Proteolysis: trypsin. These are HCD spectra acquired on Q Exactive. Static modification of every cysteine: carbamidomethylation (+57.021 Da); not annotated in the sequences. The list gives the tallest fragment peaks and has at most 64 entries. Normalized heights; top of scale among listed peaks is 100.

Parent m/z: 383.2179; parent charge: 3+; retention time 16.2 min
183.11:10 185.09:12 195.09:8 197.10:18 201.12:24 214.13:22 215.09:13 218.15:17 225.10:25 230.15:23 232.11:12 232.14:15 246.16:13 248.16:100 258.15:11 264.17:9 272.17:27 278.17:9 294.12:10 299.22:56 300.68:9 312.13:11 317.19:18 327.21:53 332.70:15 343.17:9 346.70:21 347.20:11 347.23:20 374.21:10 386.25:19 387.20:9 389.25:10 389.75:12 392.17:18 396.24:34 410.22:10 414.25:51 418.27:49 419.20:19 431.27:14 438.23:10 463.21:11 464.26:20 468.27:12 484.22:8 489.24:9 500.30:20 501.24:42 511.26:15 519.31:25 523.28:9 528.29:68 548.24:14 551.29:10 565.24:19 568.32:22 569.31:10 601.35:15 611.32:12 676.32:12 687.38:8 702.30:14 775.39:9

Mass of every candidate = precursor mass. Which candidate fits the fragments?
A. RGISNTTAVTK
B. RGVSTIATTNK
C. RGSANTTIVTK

Best fit: A

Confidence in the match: 0.99
Fragment annotation:
197.10	b2-NH3+
201.12	y4-NH3++
214.13	b2+
230.15	y2-H2O+
248.16	y2+
299.22	a3+
327.21	b3+
347.23	y3+
396.24	b4-H2O+
414.25	b4+
418.27	y4+
500.30	a5+
511.26	b5-NH3+
519.31	y5+
528.29	b5+
611.32	b6-H2O+